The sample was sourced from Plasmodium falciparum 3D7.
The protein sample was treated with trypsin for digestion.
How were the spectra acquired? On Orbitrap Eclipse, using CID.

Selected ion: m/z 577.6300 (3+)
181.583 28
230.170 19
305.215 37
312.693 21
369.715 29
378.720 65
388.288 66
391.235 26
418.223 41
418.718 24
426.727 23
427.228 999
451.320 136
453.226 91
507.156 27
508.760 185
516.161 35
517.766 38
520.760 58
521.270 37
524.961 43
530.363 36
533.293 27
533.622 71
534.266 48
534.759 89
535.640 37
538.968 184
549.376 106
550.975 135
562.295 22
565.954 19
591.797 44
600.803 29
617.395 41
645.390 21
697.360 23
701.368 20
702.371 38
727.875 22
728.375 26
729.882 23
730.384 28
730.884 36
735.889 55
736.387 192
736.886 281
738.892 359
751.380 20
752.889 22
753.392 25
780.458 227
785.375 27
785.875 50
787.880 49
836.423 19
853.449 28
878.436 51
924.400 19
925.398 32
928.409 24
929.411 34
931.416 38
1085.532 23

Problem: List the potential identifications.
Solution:
1) [TMTpro]-YRNDYS[Phospho]PK[TMTpro] (confident)

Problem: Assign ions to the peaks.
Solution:
- 451.320: y1
- 878.436: y4
- 312.693: b2(2+)
- 369.715: b3(2+)
- 853.449: b4
- 427.228: b4(2+)
- 508.760: b5(2+)
- 530.363: y2-H2O
- 617.395: y3-H3PO4
- 697.360: y3-H2O
- 780.458: y4-H3PO4
- 836.423: b4-NH3
- 418.223: b4-H2O(2+)
- 418.718: b4-NH3(2+)
- 1085.532: b6-H3PO4
- 591.797: b7-H3PO4(2+)
- 305.215: whole tag